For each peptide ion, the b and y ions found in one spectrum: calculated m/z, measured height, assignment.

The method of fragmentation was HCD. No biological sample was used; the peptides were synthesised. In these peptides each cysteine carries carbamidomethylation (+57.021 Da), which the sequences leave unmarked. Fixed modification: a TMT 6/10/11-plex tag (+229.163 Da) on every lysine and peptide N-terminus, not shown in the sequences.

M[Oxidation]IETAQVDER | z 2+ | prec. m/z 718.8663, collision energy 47
175.119,5801[y1+]  304.162,10000[y2+]  377.206,400[b1+]
419.188,300[y3+]  490.290,100[b2+]  518.257,100[y4+]
619.332,200[b3+]  717.353,600[y6+]  720.380,200[b4+]
818.400,200[y7+]  947.443,100[y8+]  1060.527,100[y9+]